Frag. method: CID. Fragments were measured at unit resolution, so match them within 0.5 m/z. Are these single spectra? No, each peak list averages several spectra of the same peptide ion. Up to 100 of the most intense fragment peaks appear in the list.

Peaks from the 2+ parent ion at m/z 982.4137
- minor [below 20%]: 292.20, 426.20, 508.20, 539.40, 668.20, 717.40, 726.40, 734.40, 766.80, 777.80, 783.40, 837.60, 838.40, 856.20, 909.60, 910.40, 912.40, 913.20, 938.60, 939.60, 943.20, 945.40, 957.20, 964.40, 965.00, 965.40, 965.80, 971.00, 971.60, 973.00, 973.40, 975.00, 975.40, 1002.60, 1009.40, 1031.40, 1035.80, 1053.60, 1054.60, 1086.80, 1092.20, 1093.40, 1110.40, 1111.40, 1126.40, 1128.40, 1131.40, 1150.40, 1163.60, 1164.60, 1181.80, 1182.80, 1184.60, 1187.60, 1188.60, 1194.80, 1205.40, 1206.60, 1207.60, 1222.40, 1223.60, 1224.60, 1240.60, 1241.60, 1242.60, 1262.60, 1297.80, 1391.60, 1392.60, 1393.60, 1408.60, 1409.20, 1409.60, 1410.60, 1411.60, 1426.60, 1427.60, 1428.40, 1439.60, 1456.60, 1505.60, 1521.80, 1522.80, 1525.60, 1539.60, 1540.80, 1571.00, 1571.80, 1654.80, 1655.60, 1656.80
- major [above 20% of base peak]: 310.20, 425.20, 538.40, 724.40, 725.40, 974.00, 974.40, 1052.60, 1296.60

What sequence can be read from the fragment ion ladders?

Since the precursor at m/z 982.4137 has charge 2+, its neutral mass is 1962.813 Da.

Start at 19.018 (water plus a proton) and follow the y series from the C-terminus:
y2 310.20: +291.18 = maybe K/Q + Y; order not shown
y3 425.20: +115.00 = D
y4 538.40: +113.20 = L/I
y5 724.40: +186.00 = W
y6 837.60: +113.20 = L/I
y7 938.60: +101.00 = T
y8 1052.60: +114.00 = N
y10 1296.60: +244.00 = maybe D + E, or F + P, or L/I + M, or M(+15.99) + P; order not shown
y? 1456.60: +160.00 = maybe C + G; order not shown
Delta (MH+ - last y): 507.22 = a stretch of undetermined residues

b fragments, read from the N-terminus, starting with one proton (1.007):
b? 508.20: +507.19 = a stretch of undetermined residues
b? 668.20: +160.00 = maybe C + G; order not shown
b? 783.40: +115.20 = D
b? 912.40: +129.00 = E
b? 1240.60: +328.20 = a stretch of undetermined residues
b? 1426.60: +186.00 = W
b? 1539.60: +113.00 = L/I
b? 1654.80: +115.20 = D
From the end of the b ladder to the whole peptide (MH+, less water): 291.01 = maybe K/Q + Y; order not shown

These singly charged ions give only part of the sequence: [507.19 Da][160.00 Da]DENTLWLD[291.18 Da]. L stands for leucine or isoleucine, which have the same mass.

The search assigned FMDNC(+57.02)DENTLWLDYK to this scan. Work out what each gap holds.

FMDN weighs 507.179, for the gap of 507.19.
C(+57.02) weighs 160.031, for the gap of 160.00.
YK weighs 291.158, for the gap of 291.18.
Total: 1962.813 Da calculated, 1962.813 Da from the precursor.

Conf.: almost certain
Fragment matches: y2-H2O 292.20, y2 310.20, y3 425.20, b4 508.20, y4 538.40, y4 isotope 539.40, b5 668.20, y5 724.40, y5 isotope 725.40, b6 783.40, y6 837.60, b7 912.40, y7 938.60, p-H2O 2+ 973.40, b8-NH3 1009.40, y8 1052.60, y8 isotope 1053.60, b9-NH3 1110.40, b9-NH3 isotope 1111.40, y9-H2O 1163.60, y9-NH3 1164.60, b10-H2O 1222.40, b10 1240.60, y10 1296.60, b11-H2O 1408.60, b11-NH3 1409.60, b11-NH3 isotope 1410.60, b11 1426.60, b11 isotope 1427.60, y11-NH3 1439.60, y11 1456.60, b12 1539.60, b13 1654.80